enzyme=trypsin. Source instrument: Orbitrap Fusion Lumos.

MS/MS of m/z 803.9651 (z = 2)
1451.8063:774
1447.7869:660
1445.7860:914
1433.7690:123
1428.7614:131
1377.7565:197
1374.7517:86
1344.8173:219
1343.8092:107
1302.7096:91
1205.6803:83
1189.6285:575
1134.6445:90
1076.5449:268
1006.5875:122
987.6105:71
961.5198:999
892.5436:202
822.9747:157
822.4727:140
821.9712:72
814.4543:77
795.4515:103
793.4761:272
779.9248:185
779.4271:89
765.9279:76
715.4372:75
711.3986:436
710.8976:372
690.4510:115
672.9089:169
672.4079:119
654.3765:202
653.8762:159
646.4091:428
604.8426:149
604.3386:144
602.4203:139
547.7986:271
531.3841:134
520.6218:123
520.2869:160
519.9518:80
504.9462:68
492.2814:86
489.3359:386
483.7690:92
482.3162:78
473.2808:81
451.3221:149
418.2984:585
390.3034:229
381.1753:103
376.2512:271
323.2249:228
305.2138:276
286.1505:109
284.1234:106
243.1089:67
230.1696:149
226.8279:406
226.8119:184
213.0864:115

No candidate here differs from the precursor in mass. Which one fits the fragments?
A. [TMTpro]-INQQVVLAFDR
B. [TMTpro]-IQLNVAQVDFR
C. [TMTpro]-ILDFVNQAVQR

Candidate C.

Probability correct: 99%
Ion assignments: 286.1505 y2-NH3+ | 305.2138 cleaved tag | 390.3034 a1+ | 418.2984 b1+ | 473.2808 y4+ | 531.3841 b2+ | 646.4091 b3+ | 793.4761 b4+ | 795.4515 precursor-NH3++ | 814.4543 y7+ | 892.5436 b5+ | 961.5198 y8+ | 1006.5875 b6+ | 1076.5449 y9+ | 1134.6445 b7+ | 1189.6285 y10+ | 1205.6803 b8+